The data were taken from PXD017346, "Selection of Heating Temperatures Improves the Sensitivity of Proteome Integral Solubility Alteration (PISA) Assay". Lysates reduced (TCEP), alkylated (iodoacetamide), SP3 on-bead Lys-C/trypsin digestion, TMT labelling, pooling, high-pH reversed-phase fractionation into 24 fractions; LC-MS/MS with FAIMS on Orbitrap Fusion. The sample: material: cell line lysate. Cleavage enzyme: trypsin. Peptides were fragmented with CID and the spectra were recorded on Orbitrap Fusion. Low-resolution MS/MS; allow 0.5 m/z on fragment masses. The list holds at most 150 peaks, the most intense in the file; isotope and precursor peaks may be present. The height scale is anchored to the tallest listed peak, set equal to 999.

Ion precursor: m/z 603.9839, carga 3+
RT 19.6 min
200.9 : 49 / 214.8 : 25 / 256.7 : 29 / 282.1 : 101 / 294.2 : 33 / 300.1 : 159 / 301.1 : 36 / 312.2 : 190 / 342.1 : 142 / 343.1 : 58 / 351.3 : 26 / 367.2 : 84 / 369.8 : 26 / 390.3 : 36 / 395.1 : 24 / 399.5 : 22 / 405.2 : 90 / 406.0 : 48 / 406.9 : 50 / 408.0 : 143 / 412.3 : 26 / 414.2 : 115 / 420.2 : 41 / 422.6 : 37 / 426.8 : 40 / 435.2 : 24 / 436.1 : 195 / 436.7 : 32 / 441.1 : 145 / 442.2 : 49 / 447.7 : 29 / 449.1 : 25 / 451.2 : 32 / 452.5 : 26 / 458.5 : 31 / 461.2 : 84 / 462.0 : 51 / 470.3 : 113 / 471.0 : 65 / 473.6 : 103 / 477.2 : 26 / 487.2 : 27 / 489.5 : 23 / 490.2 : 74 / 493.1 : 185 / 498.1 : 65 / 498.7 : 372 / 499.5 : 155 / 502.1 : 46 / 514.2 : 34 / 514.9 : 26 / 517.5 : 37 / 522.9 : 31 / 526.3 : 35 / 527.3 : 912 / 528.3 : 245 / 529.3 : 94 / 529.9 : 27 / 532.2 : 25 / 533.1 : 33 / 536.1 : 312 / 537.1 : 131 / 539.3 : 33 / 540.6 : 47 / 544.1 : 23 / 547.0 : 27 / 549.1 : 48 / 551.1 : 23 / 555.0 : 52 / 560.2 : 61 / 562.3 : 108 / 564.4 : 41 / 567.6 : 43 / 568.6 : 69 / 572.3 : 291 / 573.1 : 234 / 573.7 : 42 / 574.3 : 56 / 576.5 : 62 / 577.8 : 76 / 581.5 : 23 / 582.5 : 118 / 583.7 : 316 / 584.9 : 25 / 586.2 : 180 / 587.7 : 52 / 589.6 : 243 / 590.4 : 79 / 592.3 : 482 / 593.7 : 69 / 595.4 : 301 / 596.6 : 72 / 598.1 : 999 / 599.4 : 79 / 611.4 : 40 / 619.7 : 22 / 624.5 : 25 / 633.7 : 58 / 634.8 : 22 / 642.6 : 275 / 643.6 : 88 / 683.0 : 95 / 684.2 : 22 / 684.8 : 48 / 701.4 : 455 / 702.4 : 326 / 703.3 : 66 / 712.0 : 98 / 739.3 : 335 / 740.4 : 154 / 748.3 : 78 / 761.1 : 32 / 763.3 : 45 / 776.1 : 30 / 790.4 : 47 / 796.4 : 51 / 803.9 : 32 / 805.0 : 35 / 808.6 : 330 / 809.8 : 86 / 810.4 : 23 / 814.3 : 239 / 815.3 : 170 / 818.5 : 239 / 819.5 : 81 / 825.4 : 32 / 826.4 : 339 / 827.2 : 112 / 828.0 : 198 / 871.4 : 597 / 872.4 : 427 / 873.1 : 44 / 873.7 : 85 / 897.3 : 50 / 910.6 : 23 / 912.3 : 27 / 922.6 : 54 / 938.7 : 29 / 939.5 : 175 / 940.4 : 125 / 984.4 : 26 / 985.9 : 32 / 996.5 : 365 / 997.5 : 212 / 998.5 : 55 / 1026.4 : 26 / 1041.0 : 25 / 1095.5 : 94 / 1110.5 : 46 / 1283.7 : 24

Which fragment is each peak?
294.2  y2-H2O
312.2  y2
436.1  y7 2+
441.1  y3
442.2  y3 isotope
461.2  b7-H2O 2+
470.3  b7 2+
493.1  y8 2+
498.7  b8 2+
527.3  b3
528.3  b3 isotope
536.1  y9 2+
572.3  y4
593.7  y10 2+
598.1  precursor-H2O 3+
642.6  y11 2+
701.4  y5
739.3  b5
814.3  y6
818.5  b13 2+
826.4  b6
827.2  b6 isotope
871.4  y7
872.4  y7 isotope
939.5  b7
940.4  b7 isotope
984.4  y8
996.5  b8
997.5  b8 isotope

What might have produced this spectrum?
{"[+229.1629]-TPVPDSLGLEMEHR": "99%"}